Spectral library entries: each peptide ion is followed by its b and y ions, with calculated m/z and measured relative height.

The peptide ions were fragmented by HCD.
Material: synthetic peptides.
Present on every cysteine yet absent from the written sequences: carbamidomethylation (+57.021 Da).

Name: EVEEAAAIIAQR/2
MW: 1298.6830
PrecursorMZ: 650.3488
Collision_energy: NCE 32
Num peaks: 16
175.119 21 y1
229.118 23 b2
303.178 8 y2
358.161 12 b3
374.215 32 y3
487.203 6 b4
487.299 54 y4
558.241 6 b5
600.383 57 y5
629.278 5 b6
671.420 88 y6
700.315 6 b7
742.457 100 y7
813.494 76 y8
942.537 50 y9
1071.579 50 y10

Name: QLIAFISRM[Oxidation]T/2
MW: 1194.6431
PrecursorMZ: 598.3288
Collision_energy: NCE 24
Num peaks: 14
120.066 11 y1
242.150 63 b2
267.101 9 y2
355.234 37 b3
423.202 12 y3
426.271 13 b4
477.758 7 y8++
510.234 58 y4
538.800 8 b9++
573.340 9 b5
623.318 65 y5
770.387 67 y6
841.424 100 y7
954.508 74 y8

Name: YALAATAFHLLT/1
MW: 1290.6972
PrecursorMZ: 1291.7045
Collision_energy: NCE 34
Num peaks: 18
235.108 18 b2
348.192 21 b3
419.229 18 b4
483.293 41 y4
490.266 18 b5
591.314 18 b6
630.361 11 y5
662.351 26 b7
701.398 5 y6
802.446 6 y7
809.419 23 b8
873.483 5 y8
944.520 3 y9
946.478 100 b9
1057.604 2 y10
1059.562 61 b10
1128.641 2 y11
1172.646 30 b11

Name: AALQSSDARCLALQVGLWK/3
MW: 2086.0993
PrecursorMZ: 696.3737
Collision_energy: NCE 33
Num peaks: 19
143.081 17 b2
147.113 17 y1
256.166 19 b3
333.192 36 y2
384.224 5 b4
446.276 3 y3
503.298 20 y4
602.366 16 y5
707.903 39 y12++
730.425 12 y6
765.417 9 y13++
808.932 22 y14++
843.509 16 y7
852.448 100 y15++
914.546 10 y8
916.478 51 y16++
973.020 18 y17++
1008.538 3 y18++
1187.661 2 y10

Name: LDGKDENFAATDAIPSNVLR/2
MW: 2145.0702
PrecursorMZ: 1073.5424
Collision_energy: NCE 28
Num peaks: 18
175.119 15 y1
288.203 6 y2
529.262 9 b5
658.304 10 b6
685.399 100 y6
772.347 11 b7
869.520 17 y8
919.416 15 b8
959.487 37 y18++
984.547 14 y9
990.453 16 b9
1085.595 17 y10
1156.632 30 y11
1227.669 18 y12
1374.738 11 y13
1461.686 35 b14
1488.781 14 y14
1617.823 9 y15

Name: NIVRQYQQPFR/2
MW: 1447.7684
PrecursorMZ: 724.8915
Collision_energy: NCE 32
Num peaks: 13
175.119 85 y1
228.134 76 b2
327.203 13 b3
419.240 50 y3
483.304 16 b4
611.328 12 y9++
675.357 27 y5
774.426 10 b6
838.421 39 y6
902.484 32 b7
966.479 70 y7
1030.543 100 b8
1274.664 36 b10

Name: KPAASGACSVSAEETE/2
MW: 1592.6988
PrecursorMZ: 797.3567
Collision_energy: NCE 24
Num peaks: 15
148.060 36 y1
249.108 100 y2
378.151 26 y3
507.193 14 y4
583.320 12 b7
608.785 51 b13++
665.262 17 y6
673.306 75 b14++
723.830 88 b15++
743.350 28 b8
929.451 92 b10
1016.483 39 b11
1087.520 51 b12
1216.563 50 b13
1345.605 37 b14

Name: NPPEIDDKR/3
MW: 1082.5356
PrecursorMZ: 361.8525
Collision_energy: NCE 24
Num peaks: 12
152.111 2 y2++
175.119 8 y1
209.624 39 y3++
303.214 23 y2
388.201 8 y6++
418.241 4 y3
436.727 100 y7++
455.219 5 b8++
485.254 23 y8++
533.268 5 y4
646.352 9 y5
775.394 5 y6

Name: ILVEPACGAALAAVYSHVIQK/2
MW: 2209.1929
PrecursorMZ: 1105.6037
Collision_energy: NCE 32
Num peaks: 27
147.113 5 y1
227.175 100 b2
275.171 10 y2
326.244 49 b3
388.255 22 y3
455.286 23 b4
487.324 15 y4
624.383 21 y5
711.415 16 y6
794.419 8 y15++
874.478 35 y7
878.464 66 y17++
911.466 5 b9
942.985 9 y18++
973.547 26 y8
982.503 9 b10
992.520 10 y19++
1044.584 32 y9
1115.621 49 y10
1228.705 23 y11
1299.742 25 y12
1370.779 10 y13
1427.801 28 y14
1587.831 12 y15
1658.868 7 y16
1755.921 49 y17
1884.964 6 y18

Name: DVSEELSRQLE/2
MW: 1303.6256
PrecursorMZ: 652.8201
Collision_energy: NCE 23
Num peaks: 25
148.060 56 y1
215.103 84 b2
261.145 62 y2
302.135 29 b3
389.203 21 y3
431.177 16 b4
437.735 4 y7++
458.722 17 b8++
502.256 4 y8++
522.751 100 b9++
545.304 37 y4
545.772 53 y9++
560.220 35 b5
579.293 58 b10++
595.307 2 y10++
632.336 91 y5
673.304 21 b6
745.420 56 y6
760.336 8 b7
874.463 49 y7
916.437 44 b8
1003.505 22 y8
1044.496 85 b9
1090.537 66 y9
1157.580 23 b10

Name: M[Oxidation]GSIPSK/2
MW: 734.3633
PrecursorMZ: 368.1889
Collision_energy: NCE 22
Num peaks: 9
147.113 15 y1
205.064 19 b2
234.145 10 y2
292.096 9 b3
331.198 100 y3
405.180 4 b4
444.282 14 y4
531.314 14 y5
588.335 29 y6

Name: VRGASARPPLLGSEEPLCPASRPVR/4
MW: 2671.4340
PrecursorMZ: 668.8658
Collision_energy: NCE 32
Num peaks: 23
175.119 30 y1
186.124 5 y3++
256.177 8 b2
349.706 28 b7++
371.240 6 y3
391.735 16 y7++
471.751 5 y8++
559.843 8 b11++
576.819 53 y10++
641.340 17 y11++
659.019 25 y18+++
696.391 26 b14++
760.913 100 b15++
768.074 11 b22+++
777.888 23 y14++
782.463 8 y7
806.429 42 y23+++
833.448 21 b24+++
834.430 35 y15++
865.981 36 b17++
890.972 7 y16++
939.499 7 y17++
988.025 11 y18++